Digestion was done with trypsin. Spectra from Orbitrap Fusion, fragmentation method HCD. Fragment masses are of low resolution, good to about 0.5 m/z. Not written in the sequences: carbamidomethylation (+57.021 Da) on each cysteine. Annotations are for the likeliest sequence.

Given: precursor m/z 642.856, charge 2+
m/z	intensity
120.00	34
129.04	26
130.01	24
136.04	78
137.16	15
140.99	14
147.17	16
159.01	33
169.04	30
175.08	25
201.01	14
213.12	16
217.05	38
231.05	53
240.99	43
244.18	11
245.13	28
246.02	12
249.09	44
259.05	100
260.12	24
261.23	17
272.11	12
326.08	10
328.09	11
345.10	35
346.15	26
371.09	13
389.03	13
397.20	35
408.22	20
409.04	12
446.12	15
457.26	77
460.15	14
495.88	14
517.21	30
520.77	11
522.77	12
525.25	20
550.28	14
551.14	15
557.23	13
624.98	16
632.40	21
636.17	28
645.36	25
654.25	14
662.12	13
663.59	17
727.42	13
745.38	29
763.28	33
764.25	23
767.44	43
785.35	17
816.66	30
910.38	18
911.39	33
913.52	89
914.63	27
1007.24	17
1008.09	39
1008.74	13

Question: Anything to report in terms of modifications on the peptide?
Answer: No, nothing to report.

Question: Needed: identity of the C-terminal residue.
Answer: K = lysine.

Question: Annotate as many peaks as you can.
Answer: 147.17 (y1), 260.12 (y2), 517.21 (y4), 632.40 (y5), 745.38 (y6), 913.52 (y8), 457.26 (y8^2), 259.05 (b2), 129.04 (y1-H2O), 727.42 (y6-H2O), 240.99 (b2-H2O), 231.05 (a2), 914.63 (y8 isotope)

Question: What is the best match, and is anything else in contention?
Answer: EEIPALDKELK
Reliability: high, 99%